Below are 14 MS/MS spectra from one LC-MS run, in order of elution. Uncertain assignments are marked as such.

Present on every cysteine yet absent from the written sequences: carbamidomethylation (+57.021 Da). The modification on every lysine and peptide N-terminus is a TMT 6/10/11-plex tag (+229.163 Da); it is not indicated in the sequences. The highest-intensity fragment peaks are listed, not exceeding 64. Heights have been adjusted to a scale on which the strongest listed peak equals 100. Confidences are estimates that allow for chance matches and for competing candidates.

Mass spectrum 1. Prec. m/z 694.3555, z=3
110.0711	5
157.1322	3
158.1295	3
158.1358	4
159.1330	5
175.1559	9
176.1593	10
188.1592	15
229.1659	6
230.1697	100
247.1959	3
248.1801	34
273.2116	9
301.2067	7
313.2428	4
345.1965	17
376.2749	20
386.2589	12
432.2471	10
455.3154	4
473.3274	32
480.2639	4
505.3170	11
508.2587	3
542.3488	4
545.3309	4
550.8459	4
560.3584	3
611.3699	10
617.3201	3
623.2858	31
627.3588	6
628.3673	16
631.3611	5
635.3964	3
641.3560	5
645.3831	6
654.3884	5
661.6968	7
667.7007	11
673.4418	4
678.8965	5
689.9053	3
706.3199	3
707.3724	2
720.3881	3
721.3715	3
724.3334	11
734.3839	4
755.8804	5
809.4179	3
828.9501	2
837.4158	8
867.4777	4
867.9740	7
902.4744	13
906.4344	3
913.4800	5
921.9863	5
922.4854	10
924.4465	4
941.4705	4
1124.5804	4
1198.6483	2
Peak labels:
y1+: 376.2749
y2+: 473.3274
b1+: 345.1965
b2+: 508.2587
b3+: 623.2858
b4+: 724.3334
b5+: 837.4158
b6+: 924.4465
b7++: 641.3560
b8++: 721.3715
y2-H2O+: 455.3154
y3-H3PO4+: 542.3488
b4-H2O+: 706.3199
b6-H2O+: 906.4344
b9-H3PO4++: 755.8804
a2+: 480.2639
a5+: 809.4179
prec-H3PO4+++: 661.6968
whole tag: 230.1697
Candidates, best first:
  DYDTLSKCS(ph)PK (very likely)
Modified residues: phosphorylation on S9 | Error: -3.5 ppm | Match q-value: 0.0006 | Protein match: BAR/IMD domain-containing adapter protein 2-like 1 (BAIAP2L1, Q9UHR4) | Species: Homo sapiens | Precursor neutral mass: 2080.045 Da

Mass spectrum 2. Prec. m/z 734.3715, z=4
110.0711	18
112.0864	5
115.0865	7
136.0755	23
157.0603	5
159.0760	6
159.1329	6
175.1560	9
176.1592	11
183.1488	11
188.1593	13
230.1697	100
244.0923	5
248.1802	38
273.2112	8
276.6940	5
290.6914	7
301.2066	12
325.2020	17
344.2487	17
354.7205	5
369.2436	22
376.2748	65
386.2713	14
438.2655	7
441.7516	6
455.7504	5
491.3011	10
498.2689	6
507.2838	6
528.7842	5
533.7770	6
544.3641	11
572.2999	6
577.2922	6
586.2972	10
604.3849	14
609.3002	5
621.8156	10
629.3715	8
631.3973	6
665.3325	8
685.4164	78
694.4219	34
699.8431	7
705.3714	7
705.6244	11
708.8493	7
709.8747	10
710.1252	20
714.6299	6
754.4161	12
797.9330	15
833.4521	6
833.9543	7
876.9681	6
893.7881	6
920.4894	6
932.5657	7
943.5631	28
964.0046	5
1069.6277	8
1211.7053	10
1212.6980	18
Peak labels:
y1+: 376.2748
y2+: 491.3011
y3+: 604.3849
y6+: 943.5631
y9++: 629.3715
y11++: 754.4161
y12++: 797.9330
y13++: 833.4521
y14++: 876.9681
y15++: 920.4894
y16++: 964.0046
b1+: 386.2713
b3++: 290.6914
b4-H3PO4++: 325.2020
b7-H3PO4++: 455.7504
b10-H3PO4++: 586.2972
b11-H3PO4++: 621.8156
b12-H3PO4++: 665.3325
b13-H3PO4++: 708.8493
prec-H3PO4++++: 709.8747
imm. R-NH3: 112.0864
imm. Y: 136.0755
whole tag: 230.1697
prec-H3PO4++++ iso1: 710.1252
y13++ iso1: 833.9543
Candidates, best first:
  RPPS(ph)SSSSSSASSYTGRPIELDK (very likely)
Modified residues: phosphorylation on S4 | Error: +1.1 ppm | Protein match: Serine/threonine-protein kinase D2 (PRKD2, Q9BZL6) | Species: Homo sapiens | Precursor neutral mass: 2933.457 Da

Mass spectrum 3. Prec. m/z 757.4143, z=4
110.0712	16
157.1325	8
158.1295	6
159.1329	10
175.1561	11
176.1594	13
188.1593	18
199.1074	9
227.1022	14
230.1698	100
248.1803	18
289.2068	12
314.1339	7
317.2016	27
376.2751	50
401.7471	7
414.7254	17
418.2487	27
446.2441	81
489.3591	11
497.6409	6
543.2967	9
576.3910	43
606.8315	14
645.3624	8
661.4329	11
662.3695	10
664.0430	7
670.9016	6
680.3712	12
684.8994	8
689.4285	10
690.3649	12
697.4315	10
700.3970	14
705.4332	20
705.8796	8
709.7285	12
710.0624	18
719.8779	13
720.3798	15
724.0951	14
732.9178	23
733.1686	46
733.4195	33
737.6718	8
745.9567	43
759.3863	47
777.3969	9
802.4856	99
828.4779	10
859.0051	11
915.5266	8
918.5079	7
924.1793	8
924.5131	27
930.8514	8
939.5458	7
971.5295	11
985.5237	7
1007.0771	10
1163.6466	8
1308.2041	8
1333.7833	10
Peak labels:
y1+: 376.2751
y2+: 489.3591
y3+: 576.3910
y4+: 705.4332
y5+: 802.4856
y5++: 401.7471
y6+: 939.5458
y8++: 697.4315
y9++: 745.9567
y9+++: 497.6409
y11++: 859.0051
b1+: 317.2016
b2+: 446.2441
b3+: 543.2967
b4+: 690.3649
b5+: 777.3969
b5-H2O+: 759.3863
b9-H3PO4++: 606.8315
b11-H3PO4++: 719.8779
a1+: 289.2068
a2+: 418.2487
a4+: 662.3695
prec-H3PO4++++: 732.9178
int. EP-CO: 199.1074
int. EP: 227.1022
int. PES: 314.1339
int. PPKH: 689.4285
int. PEPPKH: 915.5266
imm. H: 110.0712
whole tag: 230.1698
b11-H3PO4++ iso1: 720.3798
prec-H3PO4++++ iso1: 733.1686
prec-H3PO4++++ iso2: 733.4195
Candidates, best first:
  SEPFSPS(ph)LRPEPPKHPESIK (toss-up)
  SEPFS(ph)PSLRPEPPKHPESIK (toss-up)
Protein match: Bromodomain-containing protein 4 (BRD4, O60885) | Species: Homo sapiens | Precursor neutral mass: 3025.628 Da

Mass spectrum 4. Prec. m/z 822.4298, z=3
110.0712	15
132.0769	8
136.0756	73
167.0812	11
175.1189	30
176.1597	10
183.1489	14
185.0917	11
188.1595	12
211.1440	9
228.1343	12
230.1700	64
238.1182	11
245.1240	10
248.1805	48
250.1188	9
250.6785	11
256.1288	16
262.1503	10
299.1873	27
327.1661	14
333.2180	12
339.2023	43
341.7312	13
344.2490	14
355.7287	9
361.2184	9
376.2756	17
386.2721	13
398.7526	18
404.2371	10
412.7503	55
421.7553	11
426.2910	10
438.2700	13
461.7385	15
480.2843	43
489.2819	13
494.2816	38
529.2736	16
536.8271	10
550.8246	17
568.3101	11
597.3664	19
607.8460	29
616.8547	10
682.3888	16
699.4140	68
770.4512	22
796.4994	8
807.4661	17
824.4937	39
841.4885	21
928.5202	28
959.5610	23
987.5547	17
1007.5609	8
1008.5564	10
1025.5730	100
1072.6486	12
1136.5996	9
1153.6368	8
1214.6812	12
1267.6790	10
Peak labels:
y1+: 175.1189
y2+: 262.1503
y3+: 361.2184
y4+: 489.2819
y6+: 699.4140
y7+: 770.4512
y8+: 841.4885
y9+: 928.5202
y10+: 1025.5730
y11+: 1153.6368
y12+: 1267.6790
b1+: 386.2721
b6++: 461.7385
y2-NH3+: 245.1240
y6-NH3+: 682.3888
y10-H2O+: 1007.5609
y11-NH3+: 1136.5996
y11-H2O++: 568.3101
b4-H3PO4+: 597.3664
b4-H3PO4++: 299.1873
b5-H3PO4++: 355.7287
b6-H3PO4+: 824.4937
b6-H3PO4++: 412.7503
b7-H3PO4+: 987.5547
b7-H3PO4++: 494.2816
b8-H3PO4++: 550.8246
b9-H3PO4+: 1214.6812
b9-H3PO4++: 607.8460
int. PS-H2O: 167.0812
int. PL-CO: 183.1489
int. PS: 185.0917
int. PL: 211.1440
int. LN: 228.1343
int. PSA-H2O: 238.1182
int. PSA: 256.1288
int. PSAA: 327.1661
int. PLQ: 339.2023
int. PLQV: 438.2700
imm. Y: 136.0756
whole tag: 230.1700
y10-H2O+ iso1: 1008.5564
Candidates, best first:
  RAAS(ph)LNYLNQPSAAPLQVSR (very likely)
Modified residues: phosphorylation on S4 | Error: -4.7 ppm | Protein match: Kinesin light chain 4 (KLC4, Q9NSK0) | Species: Homo sapiens | Precursor neutral mass: 2464.268 Da

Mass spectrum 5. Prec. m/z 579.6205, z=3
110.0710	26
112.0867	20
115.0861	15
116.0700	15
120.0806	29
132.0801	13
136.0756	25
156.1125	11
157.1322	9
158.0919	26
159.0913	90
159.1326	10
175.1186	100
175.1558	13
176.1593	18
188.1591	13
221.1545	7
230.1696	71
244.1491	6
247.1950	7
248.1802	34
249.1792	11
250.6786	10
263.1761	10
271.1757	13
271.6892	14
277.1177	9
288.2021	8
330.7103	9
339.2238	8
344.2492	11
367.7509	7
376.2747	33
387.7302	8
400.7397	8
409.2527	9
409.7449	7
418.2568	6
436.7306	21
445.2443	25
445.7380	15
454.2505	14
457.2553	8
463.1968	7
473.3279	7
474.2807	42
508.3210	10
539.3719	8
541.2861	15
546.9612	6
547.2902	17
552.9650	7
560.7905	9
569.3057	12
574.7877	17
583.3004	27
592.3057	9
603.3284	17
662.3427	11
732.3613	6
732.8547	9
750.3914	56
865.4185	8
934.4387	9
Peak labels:
y1+: 175.1186
y2+: 288.2021
y3+: 474.2807
y4+: 603.3284
y5+: 750.3914
y6+: 865.4185
b2++: 271.6892
y1-NH3+: 158.0919
y2-NH3+: 271.1757
y3-NH3+: 457.2553
y7-H3PO4+: 934.4387
b2-NH3++: 263.1761
b4-H3PO4++: 387.7302
b5-H3PO4++: 445.2443
b7-H3PO4++: 583.3004
prec-H3PO4+++: 546.9612
int. FE: 277.1177
int. FEW: 463.1968
imm. R-NH3: 112.0867
imm. F: 120.0806
imm. Y: 136.0756
imm. W: 159.0913
whole tag: 230.1696
Candidates, best first:
  RRYS(ph)DFEWLR (near certain)
Modified residues: phosphorylation on S4 | Error: -0.1 ppm | Protein match: Sorting nexin-3 (SNX3, O60493) | Species: Homo sapiens | Precursor neutral mass: 1735.840 Da

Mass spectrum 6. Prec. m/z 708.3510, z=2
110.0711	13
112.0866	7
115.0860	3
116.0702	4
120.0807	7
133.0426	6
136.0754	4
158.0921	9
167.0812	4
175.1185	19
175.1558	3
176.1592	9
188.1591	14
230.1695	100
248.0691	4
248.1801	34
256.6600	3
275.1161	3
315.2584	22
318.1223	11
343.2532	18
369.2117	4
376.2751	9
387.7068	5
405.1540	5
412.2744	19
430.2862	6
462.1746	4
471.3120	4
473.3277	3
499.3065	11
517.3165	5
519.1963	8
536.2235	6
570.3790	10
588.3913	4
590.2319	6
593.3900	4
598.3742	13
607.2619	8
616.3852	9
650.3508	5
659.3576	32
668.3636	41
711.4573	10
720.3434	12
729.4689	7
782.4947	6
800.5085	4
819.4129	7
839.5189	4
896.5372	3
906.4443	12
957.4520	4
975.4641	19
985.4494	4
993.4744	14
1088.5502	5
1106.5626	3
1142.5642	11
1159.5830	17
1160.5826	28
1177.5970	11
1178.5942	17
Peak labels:
y1+: 175.1185
y5+: 536.2235
y6+: 607.2619
y7+: 720.3434
y8+: 819.4129
y9+: 906.4443
b1+: 343.2532
y1-NH3+: 158.0921
y2-NH3+: 318.1223
y3-NH3+: 405.1540
y4-NH3+: 462.1746
y5-NH3+: 519.1963
y6-NH3+: 590.2319
y10-H3PO4+: 975.4641
b2-H3PO4+: 412.2744
b3-H3PO4+: 499.3065
b4-H3PO4+: 598.3742
b5-H3PO4+: 711.4573
b6-H3PO4+: 782.4947
b7-H3PO4+: 839.5189
b8-H3PO4+: 896.5372
a1+: 315.2584
prec-H3PO4++: 659.3576
imm. R-NH3: 112.0866
imm. C(cam): 133.0426
whole tag: 230.1695
Candidates, best first:
  IS(ph)SVLAGGSCR (likely)
  ISS(ph)VLAGGSCR (long shot)
Precursor neutral mass: 1414.687 Da

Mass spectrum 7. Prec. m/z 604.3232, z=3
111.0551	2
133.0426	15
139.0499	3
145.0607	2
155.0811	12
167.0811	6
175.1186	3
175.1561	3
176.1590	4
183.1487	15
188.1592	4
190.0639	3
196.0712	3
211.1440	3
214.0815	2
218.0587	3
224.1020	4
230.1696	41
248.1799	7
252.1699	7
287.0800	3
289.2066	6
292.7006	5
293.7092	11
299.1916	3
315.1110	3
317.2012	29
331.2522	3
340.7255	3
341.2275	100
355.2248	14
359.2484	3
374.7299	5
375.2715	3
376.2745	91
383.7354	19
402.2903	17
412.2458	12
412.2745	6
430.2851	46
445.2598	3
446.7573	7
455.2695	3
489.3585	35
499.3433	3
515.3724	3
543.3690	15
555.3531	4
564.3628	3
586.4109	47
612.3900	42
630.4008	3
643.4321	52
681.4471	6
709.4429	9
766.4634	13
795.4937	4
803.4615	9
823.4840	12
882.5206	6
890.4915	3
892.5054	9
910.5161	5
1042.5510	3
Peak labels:
y1+: 376.2745
y2+: 489.3585
y3+: 586.4109
y3++: 293.7092
y4+: 643.4321
y5+: 803.4615
y6+: 890.4915
b1+: 317.2012
b2+: 430.2851
b3+: 543.3690
y1-NH3+: 359.2484
b2-H2O+: 412.2745
b4-H3PO4+: 612.3900
b5-H3PO4+: 709.4429
b6-H3PO4+: 766.4634
b7-H3PO4+: 823.4840
b8-H3PO4+: 910.5161
a1+: 289.2066
a2+: 402.2903
a3+: 515.3724
int. GS: 145.0607
int. PG: 155.0811
int. PI-CO: 183.1487
int. CG-CO: 190.0639
int. PI: 211.1440
int. CG: 218.0587
int. CGP: 315.1110
imm. C(cam): 133.0426
whole tag: 230.1696
Candidates, best first:
  SILS(ph)PGGSCGPIK (near certain)
Modified residues: phosphorylation on S4 | Error: +0.7 ppm | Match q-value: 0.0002 | Protein match: General transcription factor II-I (GTF2I, P78347) | Species: Homo sapiens | Precursor neutral mass: 1809.948 Da

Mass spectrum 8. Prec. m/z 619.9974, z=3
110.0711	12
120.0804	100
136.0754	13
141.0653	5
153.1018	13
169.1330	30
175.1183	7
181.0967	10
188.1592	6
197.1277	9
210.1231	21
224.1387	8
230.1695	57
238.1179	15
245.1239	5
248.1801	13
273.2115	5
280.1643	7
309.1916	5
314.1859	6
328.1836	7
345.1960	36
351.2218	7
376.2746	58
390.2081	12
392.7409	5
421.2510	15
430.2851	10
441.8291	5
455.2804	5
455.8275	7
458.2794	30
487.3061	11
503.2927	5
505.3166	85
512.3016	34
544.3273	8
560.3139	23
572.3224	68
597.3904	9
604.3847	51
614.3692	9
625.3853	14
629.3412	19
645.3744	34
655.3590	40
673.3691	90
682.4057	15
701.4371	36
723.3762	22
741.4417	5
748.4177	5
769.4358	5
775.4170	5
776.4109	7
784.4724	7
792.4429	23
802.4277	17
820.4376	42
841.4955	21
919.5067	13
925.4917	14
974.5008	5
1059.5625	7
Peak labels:
y1+: 376.2746
y2+: 505.3166
y3+: 604.3847
y4+: 701.4371
y4++: 351.2218
b1+: 345.1960
b2+: 458.2794
b3+: 572.3224
b4+: 673.3691
b5+: 820.4376
b6+: 919.5067
y2-H2O+: 487.3061
y5-H3PO4+: 784.4724
y5-H3PO4++: 392.7409
y6-H3PO4+: 841.4955
y6-H3PO4++: 421.2510
b4-H2O+: 655.3590
b5-H2O+: 802.4277
b8-H3PO4+: 1059.5625
a2+: 430.2851
a3+: 544.3273
a4+: 645.3744
a5+: 792.4429
int. PV-CO: 169.1330
int. PV: 197.1277
imm. F: 120.0804
whole tag: 230.1695
Candidates, best first:
  DINTFVGT(ph)PVEK (near certain)
Modified residues: phosphorylation on T8 | Error: +0.7 ppm | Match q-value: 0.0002 | Protein match: Proliferation marker protein Ki-67 (MKI67, P46013) | Species: Homo sapiens | Precursor neutral mass: 1856.970 Da

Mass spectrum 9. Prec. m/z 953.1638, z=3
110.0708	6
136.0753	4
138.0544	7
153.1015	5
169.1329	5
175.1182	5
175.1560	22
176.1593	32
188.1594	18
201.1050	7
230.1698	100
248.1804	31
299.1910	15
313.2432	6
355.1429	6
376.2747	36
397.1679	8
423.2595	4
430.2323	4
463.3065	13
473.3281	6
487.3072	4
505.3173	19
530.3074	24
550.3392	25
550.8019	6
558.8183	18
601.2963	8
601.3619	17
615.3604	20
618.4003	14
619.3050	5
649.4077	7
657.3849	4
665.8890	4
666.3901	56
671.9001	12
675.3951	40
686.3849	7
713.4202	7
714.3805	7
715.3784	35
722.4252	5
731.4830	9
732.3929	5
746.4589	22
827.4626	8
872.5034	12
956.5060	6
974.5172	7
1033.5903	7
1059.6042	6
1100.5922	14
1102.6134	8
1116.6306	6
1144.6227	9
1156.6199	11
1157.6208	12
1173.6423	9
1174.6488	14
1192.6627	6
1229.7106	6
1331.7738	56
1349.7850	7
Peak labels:
y1+: 376.2747
y2+: 463.3065
y3+: 550.3392
y4+: 649.4077
y5+: 746.4589
b3++: 423.2595
b5+: 1059.6042
b5++: 530.3074
b6+: 1116.6306
b6++: 558.8183
b7+: 1229.7106
b7++: 615.3604
b8++: 671.9001
b9++: 722.4252
y7-H3PO4+: 872.5034
y9-H3PO4+: 1100.5922
y9-H3PO4++: 550.8019
b9-H2O++: 713.4202
whole tag: 230.1698
Candidates, best first:
  EKEVDGLLTSEPMGS(ph)PVSSK (near certain)
Modified residues: phosphorylation on S15 | Error: -3.7 ppm | Protein match: Ataxin-2-like protein (ATXN2L, Q8WWM7) | Species: Homo sapiens | Precursor neutral mass: 2856.470 Da

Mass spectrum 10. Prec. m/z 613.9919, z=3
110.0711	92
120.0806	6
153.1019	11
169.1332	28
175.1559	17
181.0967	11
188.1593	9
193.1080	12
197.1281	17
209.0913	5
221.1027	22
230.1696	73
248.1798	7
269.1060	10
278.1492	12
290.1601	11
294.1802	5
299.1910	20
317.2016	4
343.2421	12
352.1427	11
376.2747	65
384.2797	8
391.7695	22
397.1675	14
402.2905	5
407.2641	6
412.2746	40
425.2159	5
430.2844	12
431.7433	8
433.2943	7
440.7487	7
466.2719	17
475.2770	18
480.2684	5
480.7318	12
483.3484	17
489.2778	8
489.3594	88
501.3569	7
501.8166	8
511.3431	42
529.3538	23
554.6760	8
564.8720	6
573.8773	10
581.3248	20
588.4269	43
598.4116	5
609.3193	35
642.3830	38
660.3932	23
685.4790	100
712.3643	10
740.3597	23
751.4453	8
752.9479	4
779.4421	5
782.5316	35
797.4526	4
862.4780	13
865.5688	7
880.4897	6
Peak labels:
y1+: 376.2747
y2+: 489.3594
y3+: 588.4269
y4+: 685.4790
y4++: 343.2421
y5+: 782.5316
y5++: 391.7695
b1+: 397.1675
b3+: 609.3193
b4+: 740.3597
y6-H3PO4+: 865.5688
y7-H3PO4++: 501.8166
b2-H3PO4+: 412.2746
b3-H3PO4+: 511.3431
b4-H3PO4+: 642.3830
b5-H3PO4+: 779.4421
b6-H3PO4++: 480.7318
a4+: 712.3643
int. PV-CO: 169.1332
int. PV: 197.1281
int. MH: 269.1060
int. PPV: 294.1802
int. PPVL: 407.2641
imm. H: 110.0711
whole tag: 230.1696
Candidates, best first:
  S(ph)LVMHT(ph)PPVLK (near certain)
Modified residues: phosphorylation on S1 and phosphorylation on T6 | Error: +0.1 ppm | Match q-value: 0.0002 | Protein match: Proliferation marker protein Ki-67 (MKI67, P46013) | Species: Homo sapiens | Precursor neutral mass: 1838.954 Da

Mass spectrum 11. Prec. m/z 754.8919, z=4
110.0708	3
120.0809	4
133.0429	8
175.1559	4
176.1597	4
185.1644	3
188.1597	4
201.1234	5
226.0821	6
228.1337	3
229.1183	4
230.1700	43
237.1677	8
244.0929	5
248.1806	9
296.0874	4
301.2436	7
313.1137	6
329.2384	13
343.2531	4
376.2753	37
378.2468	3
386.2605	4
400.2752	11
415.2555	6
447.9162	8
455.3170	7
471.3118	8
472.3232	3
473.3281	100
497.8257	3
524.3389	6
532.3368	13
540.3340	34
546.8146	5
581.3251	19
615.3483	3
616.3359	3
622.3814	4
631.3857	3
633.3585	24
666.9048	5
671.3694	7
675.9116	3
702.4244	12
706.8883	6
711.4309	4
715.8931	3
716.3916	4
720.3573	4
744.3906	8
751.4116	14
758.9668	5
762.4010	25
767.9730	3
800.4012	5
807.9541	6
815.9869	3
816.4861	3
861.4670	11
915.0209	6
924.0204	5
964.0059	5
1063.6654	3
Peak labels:
y1+: 376.2753
y2+: 473.3281
y2++: 237.1677
y3+: 633.3585
y4+: 762.4010
y5+: 861.4670
b1+: 329.2384
b2+: 400.2752
b3+: 471.3118
b6++: 546.8146
b11++: 800.4012
y2-H2O+: 455.3170
y3-H2O+: 615.3483
y3-NH3+: 616.3359
y4-H2O+: 744.3906
b4-H3PO4+: 540.3340
b6-H3PO4++: 497.8257
b7-H3PO4++: 581.3251
b9-H2O++: 720.3573
b10-H3PO4++: 715.8931
b11-H3PO4++: 751.4116
b12-H3PO4++: 807.9541
a1+: 301.2436
int. SL: 201.1234
int. NE-H2O: 226.0821
int. LN: 228.1337
int. VE: 229.1183
int. NE: 244.0929
imm. C(cam): 133.0429
whole tag: 230.1700
b10-H3PO4++ iso1: 716.3916
Candidates, best first:
  VAAS(ph)PKS(ph)PTAALNESLVECPK (near certain)
Modified residues: phosphorylation on S4 and phosphorylation on S7 | Error: +0.8 ppm | Protein match: Centrosomal protein of 55 kDa (CEP55, Q53EZ4) | Species: Homo sapiens | Precursor neutral mass: 3015.538 Da

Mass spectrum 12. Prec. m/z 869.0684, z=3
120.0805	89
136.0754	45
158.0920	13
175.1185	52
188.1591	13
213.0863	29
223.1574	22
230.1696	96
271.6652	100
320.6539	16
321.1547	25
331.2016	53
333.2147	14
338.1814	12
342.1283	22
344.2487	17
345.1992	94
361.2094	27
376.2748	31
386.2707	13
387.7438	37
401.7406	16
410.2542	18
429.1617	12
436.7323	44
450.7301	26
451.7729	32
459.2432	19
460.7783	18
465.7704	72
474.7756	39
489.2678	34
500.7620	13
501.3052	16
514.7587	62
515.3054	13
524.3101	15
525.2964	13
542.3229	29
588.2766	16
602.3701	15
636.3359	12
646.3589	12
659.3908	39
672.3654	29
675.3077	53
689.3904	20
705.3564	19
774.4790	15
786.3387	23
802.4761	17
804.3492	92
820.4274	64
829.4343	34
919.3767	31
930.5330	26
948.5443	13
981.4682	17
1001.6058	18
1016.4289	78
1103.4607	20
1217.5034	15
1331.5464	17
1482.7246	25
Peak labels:
y1+: 175.1185
y2+: 338.1814
y4+: 588.2766
y5+: 675.3077
y6+: 804.3492
y7+: 919.3767
y8+: 1016.4289
y9+: 1103.4607
y10+: 1217.5034
y11+: 1331.5464
b1+: 386.2707
b3++: 320.6539
b5++: 450.7301
b6++: 514.7587
y1-NH3+: 158.0920
y2-NH3+: 321.1547
y6-H2O+: 786.3387
b3-H3PO4+: 542.3229
b3-H3PO4++: 271.6652
b4-H3PO4+: 689.3904
b4-H3PO4++: 345.1992
b5-H3PO4+: 802.4761
b5-H3PO4++: 401.7406
b6-H3PO4+: 930.5330
b6-H3PO4++: 465.7704
b7-H3PO4++: 515.3054
int. PD: 213.0863
int. PDE: 342.1283
int. SPDE: 429.1617
imm. F: 120.0805
imm. Y: 136.0754
whole tag: 230.1696
Candidates, best first:
  RSS(ph)FLQVFNNSPDESSYYR (likely)
  RS(ph)SFLQVFNNSPDESSYYR (long shot)
Protein match: Protein transport protein Sec23A (SEC23A, Q15436) | Species: Homo sapiens | Precursor neutral mass: 2604.183 Da

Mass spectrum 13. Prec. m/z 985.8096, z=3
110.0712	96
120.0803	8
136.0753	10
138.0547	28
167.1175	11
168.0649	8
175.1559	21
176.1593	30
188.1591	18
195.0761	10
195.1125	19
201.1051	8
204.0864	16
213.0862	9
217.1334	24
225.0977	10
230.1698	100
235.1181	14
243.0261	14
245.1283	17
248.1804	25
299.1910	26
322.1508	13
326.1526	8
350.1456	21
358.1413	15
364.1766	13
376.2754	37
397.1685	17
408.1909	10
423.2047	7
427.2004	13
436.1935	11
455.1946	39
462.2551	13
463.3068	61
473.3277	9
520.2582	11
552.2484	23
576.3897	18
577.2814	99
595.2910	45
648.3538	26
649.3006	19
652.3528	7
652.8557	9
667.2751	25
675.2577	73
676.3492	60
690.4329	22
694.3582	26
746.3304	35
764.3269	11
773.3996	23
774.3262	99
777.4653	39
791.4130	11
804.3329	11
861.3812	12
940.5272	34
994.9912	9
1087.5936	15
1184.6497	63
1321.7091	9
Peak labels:
y1+: 376.2754
y2+: 463.3068
y3+: 576.3897
y4+: 690.4329
y5+: 777.4653
y6+: 940.5272
y7+: 1087.5936
y8+: 1184.6497
y9+: 1321.7091
b1+: 397.1685
b3+: 675.2577
b4+: 774.3262
y9-H2O++: 652.3528
b2-H3PO4+: 462.2551
b3-H3PO4+: 577.2814
b4-H3PO4+: 676.3492
b5-H3PO4+: 773.3996
a4+: 746.3304
int. PP-CO: 167.1175
int. PP: 195.1125
int. PD: 213.0862
int. PF-CO: 217.1334
int. HP: 235.1181
int. PF: 245.1283
int. PPM: 326.1526
int. PDH: 350.1456
int. PME: 358.1413
int. PFY: 408.1909
int. PPPM: 423.2047
int. PPME: 455.1946
int. PPPPM: 520.2582
int. PPPME: 552.2484
int. PPPPME: 649.3006
int. PPMEPD: 667.2751
imm. H: 110.0712
imm. F: 120.0803
imm. Y: 136.0753
whole tag: 230.1698
y9-H2O++ iso1: 652.8557
Candidates, best first:
  S(ph)YDVPPPPMEPDHPFYSNISK (near certain)
Modified residues: phosphorylation on S1 | Error: +3.5 ppm | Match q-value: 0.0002 | Precursor neutral mass: 2954.407 Da

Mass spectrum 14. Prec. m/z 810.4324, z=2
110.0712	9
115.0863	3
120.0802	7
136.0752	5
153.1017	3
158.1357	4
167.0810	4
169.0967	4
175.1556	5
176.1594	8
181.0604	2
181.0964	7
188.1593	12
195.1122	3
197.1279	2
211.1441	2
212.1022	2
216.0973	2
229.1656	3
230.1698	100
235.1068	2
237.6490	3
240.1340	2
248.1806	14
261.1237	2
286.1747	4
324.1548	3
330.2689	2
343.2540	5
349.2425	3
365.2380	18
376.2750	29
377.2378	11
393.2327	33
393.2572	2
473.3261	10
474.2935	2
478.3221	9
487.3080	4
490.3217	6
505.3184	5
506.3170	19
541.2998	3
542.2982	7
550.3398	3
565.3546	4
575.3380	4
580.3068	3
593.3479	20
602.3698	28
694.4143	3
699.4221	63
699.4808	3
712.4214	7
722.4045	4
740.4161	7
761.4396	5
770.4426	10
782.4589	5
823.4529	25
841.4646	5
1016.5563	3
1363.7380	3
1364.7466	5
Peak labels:
y1+: 376.2750
y2+: 505.3184
y3+: 602.3698
y4+: 699.4221
b1+: 393.2327
b2+: 506.3170
b3+: 593.3479
b4+: 740.4161
y2-H2O+: 487.3080
y5-H3PO4+: 782.4589
y7-H3PO4+: 1016.5563
b3-H2O+: 575.3380
b4-H2O+: 722.4045
b5-H3PO4+: 823.4529
a1+: 365.2380
a2+: 478.3221
a3+: 565.3546
a4+: 712.4214
prec-H3PO4++: 761.4396
int. PP: 195.1122
int. SF: 235.1068
int. PPE: 324.1548
imm. F: 120.0802
imm. Y: 136.0752
whole tag: 230.1698
Candidates, best first:
  YLSFT(ph)PPEK (very likely)
Modified residues: phosphorylation on T5 | Error: +5.5 ppm | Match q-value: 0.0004 | Protein match: Serine/threonine-protein kinase PAK 2 (PAK2, Q13177) | Species: Homo sapiens | Precursor neutral mass: 1618.850 Da

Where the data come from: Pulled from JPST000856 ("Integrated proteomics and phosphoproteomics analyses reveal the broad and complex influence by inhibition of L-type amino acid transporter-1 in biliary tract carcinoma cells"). The sample was taken from Homo sapiens. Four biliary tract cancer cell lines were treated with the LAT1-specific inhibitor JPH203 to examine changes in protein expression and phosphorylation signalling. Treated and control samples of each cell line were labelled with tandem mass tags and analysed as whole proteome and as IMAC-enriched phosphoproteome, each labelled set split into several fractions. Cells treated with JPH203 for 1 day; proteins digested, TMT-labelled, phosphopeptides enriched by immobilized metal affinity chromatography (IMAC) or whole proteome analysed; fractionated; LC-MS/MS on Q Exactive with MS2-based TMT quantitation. The digest was prepared with trypsin. Spectra were acquired on Q Exactive.